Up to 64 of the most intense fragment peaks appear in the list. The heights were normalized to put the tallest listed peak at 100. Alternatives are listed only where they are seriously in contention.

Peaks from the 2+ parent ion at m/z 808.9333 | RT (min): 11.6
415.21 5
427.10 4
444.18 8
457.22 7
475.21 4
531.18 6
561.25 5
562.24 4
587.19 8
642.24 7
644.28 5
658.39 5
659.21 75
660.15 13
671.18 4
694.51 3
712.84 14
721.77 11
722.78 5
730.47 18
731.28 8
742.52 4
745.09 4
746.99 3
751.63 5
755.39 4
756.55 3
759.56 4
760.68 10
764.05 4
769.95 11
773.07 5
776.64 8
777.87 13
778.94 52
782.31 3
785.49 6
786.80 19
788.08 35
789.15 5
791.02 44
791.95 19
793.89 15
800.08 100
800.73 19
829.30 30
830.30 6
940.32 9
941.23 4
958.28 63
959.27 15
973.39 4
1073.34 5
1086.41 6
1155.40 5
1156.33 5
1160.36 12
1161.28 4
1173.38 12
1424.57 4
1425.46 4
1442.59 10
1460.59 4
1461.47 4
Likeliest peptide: (tmt)-ARSDEGQLSPATR
How sure: 99%
Calculated mass: 1615.8481 Da; Share of listed intensity explained: 60%; Bond coverage: 8 of 12; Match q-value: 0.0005; From protein: Plectin (PLEC, Q15149); Protein's organism: Homo sapiens
Assignments: precursor-H2O 2+ (800.08); b4 (659.21); y9 (958.28); b5 (788.08); y8 (829.30); precursor-NH3 2+ (800.73); y9 iso1 (959.27); b4 iso1 (660.15); b9 (1173.38); y11 (1160.36); b12 2+ (721.77); b12 (1442.59); y9-H2O (940.32); y4 (444.18); b2 (457.22); b4-NH3 (642.24); y8 iso1 (830.30); b8 (1086.41); y5 (531.18); y10 (1073.34); y8 2+ (415.21); b9-H2O (1155.40); b5 iso1 (789.15); y6 (644.28); b7 (973.39); y7-NH3 (755.39); b12-NH3 (1425.46); y4-NH3 (427.10); y11 iso1 (1161.28); b12-H2O (1424.57)

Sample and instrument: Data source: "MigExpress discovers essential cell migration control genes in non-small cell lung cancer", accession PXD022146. The sample material stems from Homo sapiens. Sample details: material: cultured cells (cell lysate); medium: RPMI with 10% FBS. Proteins were subjected to digestion with trypsin. For these measurements the instrument was Orbitrap Fusion Lumos and fragmentation was done by CID. MS2 resolution: low (0.5 m/z tolerance).